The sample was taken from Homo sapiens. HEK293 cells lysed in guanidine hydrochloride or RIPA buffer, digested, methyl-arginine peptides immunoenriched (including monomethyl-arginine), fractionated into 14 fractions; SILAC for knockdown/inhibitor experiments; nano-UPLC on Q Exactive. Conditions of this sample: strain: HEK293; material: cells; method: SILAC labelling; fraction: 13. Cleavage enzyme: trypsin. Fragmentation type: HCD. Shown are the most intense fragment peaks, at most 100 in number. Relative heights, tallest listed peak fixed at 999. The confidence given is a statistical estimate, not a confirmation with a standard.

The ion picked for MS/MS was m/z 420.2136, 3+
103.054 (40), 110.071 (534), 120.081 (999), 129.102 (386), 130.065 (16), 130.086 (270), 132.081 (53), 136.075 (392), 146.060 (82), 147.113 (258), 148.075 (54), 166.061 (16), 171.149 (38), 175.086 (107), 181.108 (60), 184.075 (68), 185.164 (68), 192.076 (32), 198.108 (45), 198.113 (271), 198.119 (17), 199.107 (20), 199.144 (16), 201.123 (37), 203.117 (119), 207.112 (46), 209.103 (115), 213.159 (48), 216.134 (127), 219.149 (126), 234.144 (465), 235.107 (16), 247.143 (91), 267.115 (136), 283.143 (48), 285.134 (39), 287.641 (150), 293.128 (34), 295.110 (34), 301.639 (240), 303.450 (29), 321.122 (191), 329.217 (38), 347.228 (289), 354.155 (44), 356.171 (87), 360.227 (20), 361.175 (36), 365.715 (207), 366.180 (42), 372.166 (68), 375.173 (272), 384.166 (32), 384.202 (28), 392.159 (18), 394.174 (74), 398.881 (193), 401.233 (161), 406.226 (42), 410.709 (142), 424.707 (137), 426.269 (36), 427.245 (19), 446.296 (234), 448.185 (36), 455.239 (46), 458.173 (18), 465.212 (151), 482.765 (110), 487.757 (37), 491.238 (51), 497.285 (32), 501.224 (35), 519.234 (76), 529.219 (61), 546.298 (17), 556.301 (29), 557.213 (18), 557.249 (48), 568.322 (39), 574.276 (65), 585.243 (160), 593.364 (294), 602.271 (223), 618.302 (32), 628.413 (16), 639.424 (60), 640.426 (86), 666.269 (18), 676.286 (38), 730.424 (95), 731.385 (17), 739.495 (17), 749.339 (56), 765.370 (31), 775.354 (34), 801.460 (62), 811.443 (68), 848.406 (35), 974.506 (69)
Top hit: M[+15.9949]FYAHFVLSK
ID confidence: 99%
Modified residues: oxidation on M1; Calculated monoisotopic mass: 1257.6216 Da; Precursor mass error: -2.1 ppm; Share of listed intensity explained: 66%; Bond coverage: 9 of 9; Neutral mass: 1257.619 Da; Residues whose order the peaks leave open: none
Peaks accounted for: 147.11 = y1, 234.14 = y2, 347.23 = y3, 446.30 = y4, 593.36 = y5, 730.42 = y6, 365.72 = y6^2, 801.46 = y7, 401.23 = y7^2, 482.77 = y8^2, 556.30 = y9^2, 295.11 = b2, 458.17 = b3, 666.27 = b5, 129.10 = y1-H2O, 130.09 = y1-NH3, 216.13 = y2-H2O, 329.22 = y3-H2O, 394.17 = b3-CH4SO, 465.21 = b4-CH4SO, 602.27 = b5-CH4SO, 749.34 = b6-CH4SO, 848.41 = b7-CH4SO, 267.12 = a2, 398.88 = prec-CH4SO^3, 181.11 = int(AH-CO), 185.16 = int(VL-CO), 201.12 = int(LS), 207.11 = int(YA-CO), 209.10 = int(AH), 213.16 = int(VL), 219.15 = int(FV-CO), 235.11 = int(YA), 247.14 = int(FV), 285.13 = int(HF), 356.17 = int(AHF), 360.23 = int(FVL), 372.17 = int(YAH), 384.20 = int(HFV), 455.24 = int(AHFV), 497.29 = int(HFVL), 519.23 = int(FYAH), 110.07 = immonium H, 120.08 = immonium F, 136.08 = immonium Y